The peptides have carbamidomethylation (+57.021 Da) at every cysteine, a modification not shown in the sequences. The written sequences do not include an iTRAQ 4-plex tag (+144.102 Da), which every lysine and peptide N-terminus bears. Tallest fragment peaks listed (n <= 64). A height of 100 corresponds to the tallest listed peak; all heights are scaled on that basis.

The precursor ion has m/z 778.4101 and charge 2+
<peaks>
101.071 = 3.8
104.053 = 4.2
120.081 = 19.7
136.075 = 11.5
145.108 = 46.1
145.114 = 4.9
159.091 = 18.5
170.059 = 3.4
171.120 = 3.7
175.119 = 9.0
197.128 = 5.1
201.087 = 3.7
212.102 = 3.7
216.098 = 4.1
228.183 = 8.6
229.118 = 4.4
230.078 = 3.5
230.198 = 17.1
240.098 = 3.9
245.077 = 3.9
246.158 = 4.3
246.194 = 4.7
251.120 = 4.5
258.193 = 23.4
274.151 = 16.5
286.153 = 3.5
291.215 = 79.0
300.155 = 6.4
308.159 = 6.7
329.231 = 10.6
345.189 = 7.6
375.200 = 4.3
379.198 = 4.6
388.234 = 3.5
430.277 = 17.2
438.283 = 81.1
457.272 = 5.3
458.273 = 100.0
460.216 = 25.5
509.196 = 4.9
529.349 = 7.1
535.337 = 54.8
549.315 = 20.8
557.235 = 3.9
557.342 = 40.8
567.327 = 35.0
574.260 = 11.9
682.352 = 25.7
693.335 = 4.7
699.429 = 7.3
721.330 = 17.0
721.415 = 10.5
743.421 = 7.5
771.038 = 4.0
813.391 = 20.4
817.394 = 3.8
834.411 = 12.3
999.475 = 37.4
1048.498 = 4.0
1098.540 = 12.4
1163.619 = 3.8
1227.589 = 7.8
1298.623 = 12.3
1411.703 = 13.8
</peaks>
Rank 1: LAEVWMDEFK
Estimated probability: 0.99
Not ruled out: none
PTMs: only the fixed ones
Elemental formula: C67[13C]6H110N14[15N]2O19S
Error: +3.9 ppm
Share of listed intensity explained: 68%
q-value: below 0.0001
Interpreted peaks: {"458.273": "b3", "438.283": "y2", "291.215": "y1", "145.108": "cleaved tag", "557.342": "b4", "999.475": "y6", "567.327": "y3", "682.352": "y4", "258.193": "b1", "549.315": "y3-18", "813.391": "y5", "120.081": "Imm-F", "159.091": "Imm-W", "430.277": "a3", "230.198": "a1", "1098.540": "y7", "1298.623": "y9", "329.231": "b2", "1227.589": "y8", "743.421": "b5", "529.349": "a4", "300.155": "int AEV", "229.118": "int EV", "104.053": "Imm-M", "245.077": "int DE", "201.087": "int AE", "286.153": "int VW"}

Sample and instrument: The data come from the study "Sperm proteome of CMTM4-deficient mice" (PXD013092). In terms of species, the sample is from Mus musculus. Sample details: material: sperm; itraq mix: Cmtm4 knockout and wild type. enzyme=trypsin. Note that the instrument was Q Exactive.